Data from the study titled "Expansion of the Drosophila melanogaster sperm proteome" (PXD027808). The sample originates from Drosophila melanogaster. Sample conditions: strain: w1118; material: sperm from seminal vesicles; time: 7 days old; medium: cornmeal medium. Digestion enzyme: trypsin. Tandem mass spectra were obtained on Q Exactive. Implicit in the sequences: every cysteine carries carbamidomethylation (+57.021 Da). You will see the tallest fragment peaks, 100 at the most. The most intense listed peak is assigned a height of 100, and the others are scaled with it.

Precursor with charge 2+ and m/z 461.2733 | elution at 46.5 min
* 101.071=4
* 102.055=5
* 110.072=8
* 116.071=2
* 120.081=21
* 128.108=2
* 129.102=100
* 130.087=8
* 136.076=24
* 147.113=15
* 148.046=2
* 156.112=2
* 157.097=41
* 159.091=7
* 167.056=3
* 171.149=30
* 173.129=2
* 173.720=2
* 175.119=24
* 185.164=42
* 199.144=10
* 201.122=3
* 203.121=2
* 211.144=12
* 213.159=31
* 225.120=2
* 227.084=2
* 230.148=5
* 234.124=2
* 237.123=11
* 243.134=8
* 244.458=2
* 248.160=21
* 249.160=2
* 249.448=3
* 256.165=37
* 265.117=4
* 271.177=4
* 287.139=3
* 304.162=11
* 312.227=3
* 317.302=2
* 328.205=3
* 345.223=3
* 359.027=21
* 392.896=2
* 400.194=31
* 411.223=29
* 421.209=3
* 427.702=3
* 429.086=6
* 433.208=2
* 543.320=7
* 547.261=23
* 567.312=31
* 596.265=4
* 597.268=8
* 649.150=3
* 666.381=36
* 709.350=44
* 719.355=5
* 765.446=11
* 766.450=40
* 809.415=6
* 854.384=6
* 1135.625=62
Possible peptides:
- GVVVGVYTK - 0.99
PTMs: none | Calculated monoisotopic mass: 920.5331 Da | Matched intensity: 40% | Cleavages seen: 6 of 8 | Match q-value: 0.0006 | From protein: Cytosol aminopeptidase (loopin-1, Q7K2S9) | Measured neutral mass: 920.532 Da | Order not shown by the fragments: G1-V2, G5-V6
Fragment annotation:
ion	m/z
a(2)	129.10
b(2)	157.10
b(3)	256.17
y(6)	666.38
y(5)	567.31
y(3)	411.22
immonium Y	136.08
y(2)	248.16
y(1)	147.11
y(7)	765.45
y(1)-17	130.09
y(2)-18	230.15
GVYT internal	421.21